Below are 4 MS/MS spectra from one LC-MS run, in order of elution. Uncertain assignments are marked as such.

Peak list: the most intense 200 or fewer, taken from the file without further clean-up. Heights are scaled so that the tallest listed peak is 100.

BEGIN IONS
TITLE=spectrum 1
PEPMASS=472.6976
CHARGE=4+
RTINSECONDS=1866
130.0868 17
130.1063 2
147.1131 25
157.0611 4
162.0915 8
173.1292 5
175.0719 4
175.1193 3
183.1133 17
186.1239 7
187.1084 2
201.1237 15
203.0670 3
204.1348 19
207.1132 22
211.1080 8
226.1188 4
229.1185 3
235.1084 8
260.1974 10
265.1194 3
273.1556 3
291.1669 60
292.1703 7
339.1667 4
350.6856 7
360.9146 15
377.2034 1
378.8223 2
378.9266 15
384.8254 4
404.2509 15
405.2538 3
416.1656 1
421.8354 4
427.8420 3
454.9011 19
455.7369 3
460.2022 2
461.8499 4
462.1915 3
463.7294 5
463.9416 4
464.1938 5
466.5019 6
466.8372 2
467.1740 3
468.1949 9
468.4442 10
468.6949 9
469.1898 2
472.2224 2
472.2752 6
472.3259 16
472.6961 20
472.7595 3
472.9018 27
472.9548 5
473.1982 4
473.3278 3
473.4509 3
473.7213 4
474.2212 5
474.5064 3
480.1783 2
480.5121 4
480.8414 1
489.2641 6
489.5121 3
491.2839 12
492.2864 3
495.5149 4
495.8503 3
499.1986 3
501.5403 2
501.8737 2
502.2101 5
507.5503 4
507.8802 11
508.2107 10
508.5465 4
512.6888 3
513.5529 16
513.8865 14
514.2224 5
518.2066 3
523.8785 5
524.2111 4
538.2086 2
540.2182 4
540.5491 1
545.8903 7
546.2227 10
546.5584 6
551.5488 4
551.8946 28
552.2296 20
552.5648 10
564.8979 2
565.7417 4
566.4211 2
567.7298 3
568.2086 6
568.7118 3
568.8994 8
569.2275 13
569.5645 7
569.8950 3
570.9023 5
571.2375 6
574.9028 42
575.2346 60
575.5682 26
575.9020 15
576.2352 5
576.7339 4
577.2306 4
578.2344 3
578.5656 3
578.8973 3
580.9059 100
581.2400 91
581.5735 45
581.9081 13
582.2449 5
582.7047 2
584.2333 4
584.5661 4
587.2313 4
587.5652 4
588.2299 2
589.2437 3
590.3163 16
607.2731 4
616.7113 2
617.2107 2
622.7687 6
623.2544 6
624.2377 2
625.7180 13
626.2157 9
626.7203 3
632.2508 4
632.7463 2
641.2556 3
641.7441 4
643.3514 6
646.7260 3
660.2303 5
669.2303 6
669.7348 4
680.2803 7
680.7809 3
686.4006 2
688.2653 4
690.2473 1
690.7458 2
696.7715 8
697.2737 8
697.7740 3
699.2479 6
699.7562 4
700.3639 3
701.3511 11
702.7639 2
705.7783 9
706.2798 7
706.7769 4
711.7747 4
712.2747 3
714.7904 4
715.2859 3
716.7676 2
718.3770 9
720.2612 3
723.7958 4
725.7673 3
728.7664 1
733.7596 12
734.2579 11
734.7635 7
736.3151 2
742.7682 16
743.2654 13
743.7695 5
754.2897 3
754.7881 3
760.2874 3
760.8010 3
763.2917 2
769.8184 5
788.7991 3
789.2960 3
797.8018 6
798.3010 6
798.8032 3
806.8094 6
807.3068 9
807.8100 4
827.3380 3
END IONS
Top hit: FSDKEEHEQNDSISGK + a calcium ion in place of two protons (+37.947 Da) (site open)
Est. probability: 90%
Alternative assignments: -
From protein: PHD finger protein 3 (PHF3, Q92576); Measured neutral mass: 1886.761 Da
Fragment annotation: y(1) (147.11) | y(2) (204.13) | y(3) (291.17) | y(4) (404.25) | y(5) (491.28) | y(10)^3 (384.83) | y(11)^2 (641.26) | y(11)^3 (427.84) | y(12)^2 (705.78) | y(13)^2 (769.82) | y(13)^3 (513.55) | y(14)^2 (827.34) | y(14)^3 (551.89) | y(15)^3 (580.91) | b(2) (235.11) | b(5) (607.27) | b(6) (736.32) | b(9)^2 (565.74) | b(10)^2 (622.77) | b(11)^2 (699.25) | b(11)^3 (466.50) | b(12)^2 (742.77) | b(12)^3 (495.51) | y(1)-NH3 (130.09) | y(2)-H2O (186.12) | y(2)-NH3 (187.11) | y(3)-H2O (273.16) | y(9)-H2O^2 (499.20) | y(10)-H2O^2 (567.73) | y(11)-H2O^2 (632.25) | y(12)-H2O^2 (696.77) | b(11)-H2O^2 (690.25) | b(12)-H2O^2 (733.76) | a(2) (207.11) | p-H2O^4 (468.19) | p-NH3^4 (468.44) | p^4 (472.70) | internal-SI-CO (173.13) | internal-SD-CO (175.07) | internal-SI-H2O (183.11) | internal-SI (201.12) | internal-SD (203.07) | internal-SDKE (460.20) | internal-EHEQ (524.21) | y(3) isotope (292.17) | y(4) isotope (405.25) | b(11)^3 isotope (466.84) | p-NH3^4 isotope (468.69) | y(5) isotope (492.29) | b(12)^3 isotope (495.85) | y(13)^3 isotope (513.89) | y(13)^3 2nd isotope (514.22) | y(14)^3 isotope (552.23) | y(14)^3 2nd isotope (552.56) | y(15)^3 isotope (581.24) | y(15)^3 2nd isotope (581.57) | y(15)^3 3rd isotope (581.91) | b(11)-H2O^2 isotope (690.75) | y(12)-H2O^2 isotope (697.27) | y(12)-H2O^2 2nd isotope (697.77) | y(12)^2 isotope (706.28) | y(12)^2 2nd isotope (706.78) | b(12)-H2O^2 isotope (734.26) | b(12)-H2O^2 2nd isotope (734.76) | b(12)^2 isotope (743.27) | b(12)^2 2nd isotope (743.77)

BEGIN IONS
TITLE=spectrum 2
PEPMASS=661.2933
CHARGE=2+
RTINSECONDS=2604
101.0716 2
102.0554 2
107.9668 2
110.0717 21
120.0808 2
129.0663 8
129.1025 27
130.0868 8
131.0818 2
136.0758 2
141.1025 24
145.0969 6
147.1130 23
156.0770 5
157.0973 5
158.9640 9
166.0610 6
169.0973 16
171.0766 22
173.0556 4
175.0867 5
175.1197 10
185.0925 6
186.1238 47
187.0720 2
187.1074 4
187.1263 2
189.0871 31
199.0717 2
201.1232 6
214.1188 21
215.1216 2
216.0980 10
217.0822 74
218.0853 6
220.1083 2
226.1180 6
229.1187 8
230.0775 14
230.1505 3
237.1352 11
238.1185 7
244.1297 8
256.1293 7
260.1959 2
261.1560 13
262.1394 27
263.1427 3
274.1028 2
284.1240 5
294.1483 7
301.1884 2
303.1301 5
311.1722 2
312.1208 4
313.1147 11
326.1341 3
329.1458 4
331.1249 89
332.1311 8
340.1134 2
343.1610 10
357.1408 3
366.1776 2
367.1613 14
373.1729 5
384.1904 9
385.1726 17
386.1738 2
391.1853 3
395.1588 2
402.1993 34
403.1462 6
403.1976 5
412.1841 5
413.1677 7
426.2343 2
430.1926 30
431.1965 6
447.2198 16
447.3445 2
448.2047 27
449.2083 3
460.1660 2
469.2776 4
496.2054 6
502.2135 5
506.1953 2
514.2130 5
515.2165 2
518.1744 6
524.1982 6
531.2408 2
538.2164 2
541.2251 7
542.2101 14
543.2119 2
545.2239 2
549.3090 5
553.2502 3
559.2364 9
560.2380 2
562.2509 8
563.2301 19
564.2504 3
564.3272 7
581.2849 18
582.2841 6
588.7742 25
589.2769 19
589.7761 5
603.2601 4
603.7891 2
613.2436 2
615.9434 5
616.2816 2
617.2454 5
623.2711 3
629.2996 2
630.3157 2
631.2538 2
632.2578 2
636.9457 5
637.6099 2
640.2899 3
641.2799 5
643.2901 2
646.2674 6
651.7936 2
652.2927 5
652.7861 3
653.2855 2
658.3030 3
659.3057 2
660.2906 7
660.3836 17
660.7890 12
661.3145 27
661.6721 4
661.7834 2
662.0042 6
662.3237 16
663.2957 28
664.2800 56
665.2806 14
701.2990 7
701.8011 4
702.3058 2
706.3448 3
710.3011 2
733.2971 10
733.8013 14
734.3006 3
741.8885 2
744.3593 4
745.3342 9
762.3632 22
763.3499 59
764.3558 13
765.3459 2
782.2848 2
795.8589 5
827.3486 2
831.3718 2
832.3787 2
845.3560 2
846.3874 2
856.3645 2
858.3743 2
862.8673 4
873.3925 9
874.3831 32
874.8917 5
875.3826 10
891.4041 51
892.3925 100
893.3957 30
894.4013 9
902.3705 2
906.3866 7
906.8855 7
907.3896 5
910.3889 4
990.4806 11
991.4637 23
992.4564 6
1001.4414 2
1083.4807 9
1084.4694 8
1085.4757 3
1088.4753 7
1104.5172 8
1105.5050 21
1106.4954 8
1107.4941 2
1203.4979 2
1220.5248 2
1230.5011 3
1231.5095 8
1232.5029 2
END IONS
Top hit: TDNVEVTDGEN[Deamidated]K
Est. probability: 85%
Alternative assignments: -
Elemental formula: C52H84N14O26; Calculated monoisotopic mass: 1320.5681 Da; From protein: PHD finger protein 3 (PHF3, Q92576); Measured neutral mass: 1320.572 Da
Fragment annotation: y(1) (147.11) | y(2) (262.14) | y(3) (391.19) | y(4) (448.20) | y(5) (563.23) | y(6) (664.28) | y(7) (763.35) | y(8) (892.39) | y(9) (991.46) | y(10) (1105.51) | y(10)^2 (553.25) | y(11) (1220.52) | b(2) (217.08) | b(3) (331.12) | b(4) (430.19) | b(5) (559.24) | b(6) (658.30) | b(8) (874.38) | y(1)-H2O (129.10) | y(1)-NH3 (130.09) | y(2)-H2O (244.13) | y(3)-H2O (373.17) | y(5)-H2O (545.22) | y(6)-H2O (646.27) | y(7)-H2O (745.33) | y(10)-NH3 (1088.48) | y(11)-NH3 (1203.50) | b(2)-H2O (199.07) | b(3)-H2O (313.11) | b(4)-H2O (412.18) | b(4)-NH3 (413.17) | b(5)-H2O (541.23) | b(5)-NH3 (542.21) | b(6)-H2O (640.29) | b(6)-NH3 (641.28) | b(8)-H2O (856.36) | a(2) (189.09) | a(3) (303.13) | a(4) (402.20) | a(5) (531.24) | a(8) (846.39) | p-H2O^2 (652.29) | p-NH3^2 (652.79) | internal-DG (173.06) | internal-NV-CO (186.12) | internal-GE (187.07) | internal-VT (201.12) | internal-NV (214.12) | internal-VE (229.12) | internal-DN (230.08) | internal-TDG (274.10) | internal-DNV (329.15) | internal-NVE (343.16) | internal-TDGE (403.15) | imm E (102.06) | internal-NV-CO isotope (187.13) | internal-NV isotope (215.12) | b(2) isotope (218.09) | y(2) isotope (263.14) | b(3) isotope (332.13) | b(4) isotope (431.20) | y(4) isotope (449.21) | b(5)-NH3 isotope (543.21) | b(5) isotope (560.24) | p-NH3^2 isotope (653.29) | b(6) isotope (659.31) | y(6) isotope (665.28) | y(7) isotope (764.36) | b(8) isotope (875.38) | y(8) isotope (893.40) | y(8) 2nd isotope (894.40)

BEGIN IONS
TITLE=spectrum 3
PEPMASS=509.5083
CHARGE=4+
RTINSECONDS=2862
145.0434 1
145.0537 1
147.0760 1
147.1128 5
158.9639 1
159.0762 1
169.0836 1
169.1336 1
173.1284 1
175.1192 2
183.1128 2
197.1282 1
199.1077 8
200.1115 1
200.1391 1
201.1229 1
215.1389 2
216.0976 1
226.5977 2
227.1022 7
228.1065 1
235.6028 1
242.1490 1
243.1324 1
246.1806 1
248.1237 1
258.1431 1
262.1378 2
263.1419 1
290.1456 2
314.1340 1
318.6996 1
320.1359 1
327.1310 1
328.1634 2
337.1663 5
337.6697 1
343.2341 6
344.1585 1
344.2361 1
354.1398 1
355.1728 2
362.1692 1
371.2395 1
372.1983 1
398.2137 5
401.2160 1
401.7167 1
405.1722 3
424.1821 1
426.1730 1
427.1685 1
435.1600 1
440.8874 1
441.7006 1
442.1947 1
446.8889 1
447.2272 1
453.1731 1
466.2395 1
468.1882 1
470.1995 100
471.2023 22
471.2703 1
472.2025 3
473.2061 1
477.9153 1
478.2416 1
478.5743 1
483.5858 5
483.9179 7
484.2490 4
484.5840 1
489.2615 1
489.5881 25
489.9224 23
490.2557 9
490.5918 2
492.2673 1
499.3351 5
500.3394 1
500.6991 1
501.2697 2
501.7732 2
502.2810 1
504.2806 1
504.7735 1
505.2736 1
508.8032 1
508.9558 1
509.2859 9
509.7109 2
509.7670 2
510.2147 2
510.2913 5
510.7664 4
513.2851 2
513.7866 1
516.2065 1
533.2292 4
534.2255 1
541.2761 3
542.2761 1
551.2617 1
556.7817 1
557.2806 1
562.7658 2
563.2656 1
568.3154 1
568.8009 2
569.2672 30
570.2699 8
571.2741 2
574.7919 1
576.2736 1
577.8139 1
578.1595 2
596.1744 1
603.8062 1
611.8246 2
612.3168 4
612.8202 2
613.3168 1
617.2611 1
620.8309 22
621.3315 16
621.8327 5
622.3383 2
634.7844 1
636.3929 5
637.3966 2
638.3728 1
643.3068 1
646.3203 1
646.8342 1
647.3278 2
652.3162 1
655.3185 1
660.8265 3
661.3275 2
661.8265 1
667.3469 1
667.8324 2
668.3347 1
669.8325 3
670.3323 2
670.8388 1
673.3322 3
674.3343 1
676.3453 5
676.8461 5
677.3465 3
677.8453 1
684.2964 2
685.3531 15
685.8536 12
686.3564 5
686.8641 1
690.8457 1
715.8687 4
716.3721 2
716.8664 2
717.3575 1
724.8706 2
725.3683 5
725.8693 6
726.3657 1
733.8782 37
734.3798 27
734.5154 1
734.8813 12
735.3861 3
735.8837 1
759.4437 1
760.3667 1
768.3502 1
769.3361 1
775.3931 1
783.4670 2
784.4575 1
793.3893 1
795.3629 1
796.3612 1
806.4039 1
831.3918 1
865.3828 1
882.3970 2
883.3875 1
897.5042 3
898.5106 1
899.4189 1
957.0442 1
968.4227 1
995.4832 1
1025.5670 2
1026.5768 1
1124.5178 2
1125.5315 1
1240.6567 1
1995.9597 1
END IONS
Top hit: RN[Ammonia-loss]TDVPESQQNFHRPVK
Est. probability: 70%
Alternative assignments: -
Measured neutral mass: 2034.004 Da
Fragment annotation: y(1) (147.11) | y(2) (246.18) | y(3) (343.23) | y(4) (499.34) | y(5) (636.39) | y(5)^2 (318.70) | y(6) (783.47) | y(7) (897.50) | y(8) (1025.57) | y(8)^2 (513.29) | y(10) (1240.66) | y(10)^2 (620.83) | y(11)^2 (685.35) | y(12)^2 (733.88) | y(12)^3 (489.59) | b(3) (355.17) | b(4) (470.20) | b(4)^2 (235.60) | b(5) (569.27) | b(7) (795.36) | b(8) (882.40) | b(8)^2 (441.70) | y(8)-NH3^2 (504.77) | y(9)-NH3^2 (568.80) | y(10)-H2O^2 (611.82) | y(10)-NH3^2 (612.32) | y(11)-H2O^2 (676.35) | y(12)-H2O^2 (724.87) | y(12)-NH3^2 (725.37) | b(3)-H2O^2 (169.08) | b(4)-NH3 (453.17) | b(4)-H2O^2 (226.60) | b(5)-H2O (551.26) | a(5) (541.28) | internal-VP-CO (169.13) | internal-VP (197.13) | internal-PE-CO (199.11) | internal-SQ (216.10) | internal-PE (227.10) | internal-PES (314.13) | internal-SQQ (344.16) | internal-PESQ (442.19) | internal-PESQQN (684.30) | internal-PE-CO isotope (200.11) | internal-PE isotope (228.11) | y(3) isotope (344.24) | b(4) isotope (471.20) | b(4) 2nd isotope (472.20) | b(4) 3rd isotope (473.21) | y(12)^3 isotope (489.92) | y(12)^3 2nd isotope (490.26) | y(12)^3 3rd isotope (490.59) | y(4) isotope (500.34) | y(8)-NH3^2 isotope (505.27) | y(8)^2 isotope (513.79) | a(5) isotope (542.28) | b(5) isotope (570.27) | b(5) 2nd isotope (571.27) | y(10)-NH3^2 isotope (612.82) | y(10)-NH3^2 2nd isotope (613.32) | y(10)^2 isotope (621.33) | y(10)^2 2nd isotope (621.83) | y(10)^2 3rd isotope (622.34) | y(5) isotope (637.40) | y(11)-H2O^2 isotope (676.85) | y(11)-H2O^2 2nd isotope (677.35) | y(11)-H2O^2 3rd isotope (677.85) | y(11)^2 isotope (685.85) | y(11)^2 2nd isotope (686.36) | y(11)^2 3rd isotope (686.86) | y(12)-NH3^2 isotope (725.87) | y(12)-NH3^2 2nd isotope (726.37) | y(12)^2 isotope (734.38) | y(12)^2 2nd isotope (734.88) | y(12)^2 3rd isotope (735.39) | b(7) isotope (796.36) | y(7) isotope (898.51) | y(8) isotope (1026.58)

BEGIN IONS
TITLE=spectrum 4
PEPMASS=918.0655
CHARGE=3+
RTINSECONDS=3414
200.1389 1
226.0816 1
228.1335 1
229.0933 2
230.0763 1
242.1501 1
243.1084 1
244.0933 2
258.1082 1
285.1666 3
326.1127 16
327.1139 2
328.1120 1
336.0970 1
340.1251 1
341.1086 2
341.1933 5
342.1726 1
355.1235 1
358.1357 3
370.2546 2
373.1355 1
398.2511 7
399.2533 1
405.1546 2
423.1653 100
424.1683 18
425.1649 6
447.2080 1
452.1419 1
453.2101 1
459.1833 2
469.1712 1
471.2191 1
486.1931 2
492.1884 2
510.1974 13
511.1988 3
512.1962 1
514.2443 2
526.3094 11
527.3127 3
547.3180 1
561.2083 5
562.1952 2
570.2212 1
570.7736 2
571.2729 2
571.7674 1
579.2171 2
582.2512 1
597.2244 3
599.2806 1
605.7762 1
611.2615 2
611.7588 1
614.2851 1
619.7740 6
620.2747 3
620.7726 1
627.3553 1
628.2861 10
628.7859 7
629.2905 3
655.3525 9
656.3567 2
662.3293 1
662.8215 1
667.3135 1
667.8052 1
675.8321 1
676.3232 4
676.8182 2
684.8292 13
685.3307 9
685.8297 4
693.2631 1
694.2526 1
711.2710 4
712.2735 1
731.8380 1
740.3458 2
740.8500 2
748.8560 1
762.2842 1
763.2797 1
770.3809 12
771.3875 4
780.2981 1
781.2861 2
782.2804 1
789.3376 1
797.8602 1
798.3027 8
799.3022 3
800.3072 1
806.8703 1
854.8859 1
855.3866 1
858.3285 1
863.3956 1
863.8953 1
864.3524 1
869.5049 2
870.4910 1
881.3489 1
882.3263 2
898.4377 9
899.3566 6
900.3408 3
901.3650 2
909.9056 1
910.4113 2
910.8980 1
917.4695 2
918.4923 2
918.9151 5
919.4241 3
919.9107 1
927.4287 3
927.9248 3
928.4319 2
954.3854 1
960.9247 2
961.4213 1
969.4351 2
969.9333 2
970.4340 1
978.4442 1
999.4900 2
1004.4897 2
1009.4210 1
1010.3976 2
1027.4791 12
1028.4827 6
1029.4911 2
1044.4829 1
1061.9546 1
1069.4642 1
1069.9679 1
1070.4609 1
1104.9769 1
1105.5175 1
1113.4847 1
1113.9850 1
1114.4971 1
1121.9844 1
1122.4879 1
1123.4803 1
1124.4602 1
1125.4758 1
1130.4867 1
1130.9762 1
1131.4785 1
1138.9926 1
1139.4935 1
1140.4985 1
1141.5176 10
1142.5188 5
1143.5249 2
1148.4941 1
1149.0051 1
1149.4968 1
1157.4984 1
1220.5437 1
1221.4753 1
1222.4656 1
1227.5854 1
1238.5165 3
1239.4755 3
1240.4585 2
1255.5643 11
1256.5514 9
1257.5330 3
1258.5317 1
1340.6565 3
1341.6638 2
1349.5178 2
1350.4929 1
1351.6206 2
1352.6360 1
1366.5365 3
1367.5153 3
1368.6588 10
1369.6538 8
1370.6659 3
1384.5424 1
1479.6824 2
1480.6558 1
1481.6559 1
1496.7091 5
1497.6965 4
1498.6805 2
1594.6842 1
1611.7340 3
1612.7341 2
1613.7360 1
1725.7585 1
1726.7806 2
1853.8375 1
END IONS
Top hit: RQLQEDQENNLQDNQTSNSSPC[Trioxidation]R
Est. probability: 85%
Alternative assignments: -
Elemental formula: C104H170N38O48S; Calculated monoisotopic mass: 2751.1750 Da; From protein: PHD finger protein 3 (PHF3, Q92576); Measured neutral mass: 2751.175 Da
Fragment annotation: y(2) (326.11) | y(3) (423.17) | y(4) (510.20) | y(5) (597.22) | y(6) (711.27) | y(7) (798.30) | y(8) (899.36) | y(12) (1384.54) | b(2) (285.17) | b(3) (398.25) | b(4) (526.31) | b(5) (655.35) | b(6) (770.38) | b(7) (898.44) | b(8) (1027.48) | b(8)^2 (514.24) | b(9) (1141.52) | b(10) (1255.56) | b(10)^2 (628.29) | b(11) (1368.66) | b(11)^2 (684.83) | b(12) (1496.71) | b(12)^2 (748.86) | b(13) (1611.73) | b(14)^2 (863.40) | b(15) (1853.84) | b(15)^2 (927.43) | y(3)-H2O (405.15) | y(4)-H2O (492.19) | y(5)-H2O (579.22) | y(6)-H2O (693.26) | y(6)-NH3 (694.25) | y(7)-H2O (780.30) | y(8)-H2O (881.35) | y(8)-NH3 (882.33) | y(12)-H2O (1366.54) | y(12)-NH3 (1367.52) | b(10)-NH3^2 (619.77) | b(11)-NH3 (1351.62) | b(12)-NH3 (1479.68) | b(12)-NH3^2 (740.35) | b(13)-NH3^2 (797.86) | b(14)-NH3^2 (854.89) | b(16)-NH3^2 (969.44) | b(19)-NH3^2 (1113.48) | a(3) (370.25) | a(5) (627.36) | a(8) (999.49) | a(11) (1340.66) | internal-NL-CO (200.14) | internal-NL (228.13) | internal-NN (229.09) | internal-DN (230.08) | internal-QL (242.15) | internal-NQ (243.11) | internal-DQ (244.09) | internal-QE (258.11) | internal-ENN-H2O (340.13) | internal-QED-H2O (355.12) | internal-ENN (358.14) | internal-QED (373.14) | internal-DNQT (459.18) | internal-ENNL (471.22) | internal-QENN (486.19) | y(2) isotope (327.11) | b(3) isotope (399.25) | y(3) isotope (424.17) | y(4) isotope (511.20) | b(4) isotope (527.31) | b(10)-NH3^2 isotope (620.27) | b(10)-NH3^2 2nd isotope (620.77) | b(10)^2 isotope (628.79) | b(10)^2 2nd isotope (629.29) | b(5) isotope (656.36) | b(11)^2 isotope (685.33) | b(11)^2 2nd isotope (685.83) | y(6) isotope (712.27) | b(12)-NH3^2 isotope (740.85) | b(6) isotope (771.39) | y(7) isotope (799.30) | y(7) 2nd isotope (800.31) | b(14)-NH3^2 isotope (855.39) | b(14)^2 isotope (863.90) | b(15)^2 isotope (927.92) | b(15)^2 2nd isotope (928.43) | b(16)-NH3^2 isotope (969.93) | b(16)-NH3^2 2nd isotope (970.43) | b(8) isotope (1028.48) | b(8) 2nd isotope (1029.49) | b(19)-NH3^2 isotope (1113.99) | b(9) isotope (1142.52) | b(9) 2nd isotope (1143.52) | a(11) isotope (1341.66) | b(11) isotope (1369.65) | b(11) 2nd isotope (1370.67) | b(13) isotope (1612.73) | b(13) 2nd isotope (1613.74)

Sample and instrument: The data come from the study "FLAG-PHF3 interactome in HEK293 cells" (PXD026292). The sample material stems from Homo sapiens. The sample: strain: HEK293T; material: cells (anti-FLAG immunoprecipitate); time: 48 h after transfection. Proteins were proteolysed with trypsin. Precursors were fragmented using HCD; instrument: Q Exactive.